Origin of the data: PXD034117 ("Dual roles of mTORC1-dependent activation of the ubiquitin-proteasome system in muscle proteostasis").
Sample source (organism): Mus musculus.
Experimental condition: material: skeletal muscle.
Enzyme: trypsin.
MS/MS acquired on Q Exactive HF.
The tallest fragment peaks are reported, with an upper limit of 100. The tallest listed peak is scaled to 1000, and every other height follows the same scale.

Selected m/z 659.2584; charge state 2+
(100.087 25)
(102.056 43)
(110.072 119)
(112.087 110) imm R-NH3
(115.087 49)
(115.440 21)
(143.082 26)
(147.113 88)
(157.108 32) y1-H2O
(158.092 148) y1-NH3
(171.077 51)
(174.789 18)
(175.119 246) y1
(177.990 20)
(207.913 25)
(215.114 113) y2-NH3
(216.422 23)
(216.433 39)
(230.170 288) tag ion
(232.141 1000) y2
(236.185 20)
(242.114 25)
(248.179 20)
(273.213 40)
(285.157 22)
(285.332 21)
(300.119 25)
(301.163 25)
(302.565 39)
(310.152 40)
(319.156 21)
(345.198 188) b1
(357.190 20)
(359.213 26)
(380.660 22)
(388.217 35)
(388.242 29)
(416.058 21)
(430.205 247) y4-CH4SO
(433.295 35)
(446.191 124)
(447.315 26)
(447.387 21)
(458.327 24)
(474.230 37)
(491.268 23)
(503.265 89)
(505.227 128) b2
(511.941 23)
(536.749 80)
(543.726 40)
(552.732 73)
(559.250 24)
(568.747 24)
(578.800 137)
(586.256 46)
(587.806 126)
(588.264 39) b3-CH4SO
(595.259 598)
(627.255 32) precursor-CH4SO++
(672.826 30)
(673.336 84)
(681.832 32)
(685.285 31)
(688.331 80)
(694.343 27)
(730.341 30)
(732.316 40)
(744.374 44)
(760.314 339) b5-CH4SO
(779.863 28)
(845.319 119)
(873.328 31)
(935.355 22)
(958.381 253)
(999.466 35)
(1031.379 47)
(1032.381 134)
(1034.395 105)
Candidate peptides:
- [TMT6plex]-DC[Carbamidomethyl]M[Oxidation]GDM[Oxidation]DGR (prob. 0.95)
Formula: C45[13C]4H81N14[15N]O21S3
Calculated mass: 1316.4998 Da
Mass error: +1.8 ppm
Cleavages seen: 4 of 8
From protein: ADP-ribosylhydrolase ARH1 (Adprh, P54923)
Residues: 94-102
Order not fixed by the main ion series: M3-D7